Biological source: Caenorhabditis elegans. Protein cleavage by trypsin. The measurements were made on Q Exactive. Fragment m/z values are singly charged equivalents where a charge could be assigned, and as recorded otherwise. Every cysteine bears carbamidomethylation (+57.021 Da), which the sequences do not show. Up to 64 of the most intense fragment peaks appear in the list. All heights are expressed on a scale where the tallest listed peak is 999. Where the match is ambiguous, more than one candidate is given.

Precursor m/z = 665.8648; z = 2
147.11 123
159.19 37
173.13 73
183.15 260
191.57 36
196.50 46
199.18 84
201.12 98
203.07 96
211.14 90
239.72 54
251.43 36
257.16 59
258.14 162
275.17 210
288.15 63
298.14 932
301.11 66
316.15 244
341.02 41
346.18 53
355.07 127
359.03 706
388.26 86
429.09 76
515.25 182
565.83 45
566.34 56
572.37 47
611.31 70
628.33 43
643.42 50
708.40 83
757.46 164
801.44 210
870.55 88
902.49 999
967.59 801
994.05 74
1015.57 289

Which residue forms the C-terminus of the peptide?
Lysine (K).

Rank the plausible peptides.
DSLLTDNALIQK (0.99)

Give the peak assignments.
147.11 -> y1, 275.17 -> y2, 388.26 -> y3, 572.37 -> y5, 801.44 -> y7, 902.49 -> y8, 1015.57 -> y9, 203.07 -> b2, 316.15 -> b3, 257.16 -> y2-H2O, 258.14 -> y2-NH3, 298.14 -> b3-H2O, 288.15 -> a3, 173.13 -> internal SL-CO, 201.12 -> internal SL, 301.11 -> internal DNA

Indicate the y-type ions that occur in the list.
y1, y2, y3, y5, y7, y8 and y9.

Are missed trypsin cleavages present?
Missed sites: 0.

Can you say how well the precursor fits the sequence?
Against the calculated m/z of 665.8643, the error is +0.8 ppm.